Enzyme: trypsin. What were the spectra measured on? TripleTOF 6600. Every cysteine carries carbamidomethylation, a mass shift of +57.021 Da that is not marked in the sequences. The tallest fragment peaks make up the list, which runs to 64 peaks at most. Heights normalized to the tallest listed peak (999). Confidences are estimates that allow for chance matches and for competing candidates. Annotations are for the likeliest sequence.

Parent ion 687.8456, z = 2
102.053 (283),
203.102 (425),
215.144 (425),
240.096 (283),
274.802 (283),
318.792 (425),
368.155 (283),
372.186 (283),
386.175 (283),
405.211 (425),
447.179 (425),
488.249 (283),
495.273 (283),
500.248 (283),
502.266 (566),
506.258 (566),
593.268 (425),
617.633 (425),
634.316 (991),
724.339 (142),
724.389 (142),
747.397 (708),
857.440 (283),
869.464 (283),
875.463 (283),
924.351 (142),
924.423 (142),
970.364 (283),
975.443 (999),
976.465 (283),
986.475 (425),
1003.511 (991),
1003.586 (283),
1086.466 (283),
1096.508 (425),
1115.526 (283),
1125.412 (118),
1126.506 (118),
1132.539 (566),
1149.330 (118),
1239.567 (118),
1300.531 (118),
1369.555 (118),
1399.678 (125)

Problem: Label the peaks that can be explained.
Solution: 405.211: y4, 506.258: y5, 634.316: y6, 747.397: y7, 875.463: y8, 1003.511: y9, 502.266: y9 2+, 1132.539: y10, 488.249: y5-H2O, 857.440: y8-H2O, 986.475: y9-NH3, 1115.526: y10-NH3, 724.339: b6-NH3, 102.053: a1

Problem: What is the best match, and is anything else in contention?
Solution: EIEQQLQTGNSK [0.99]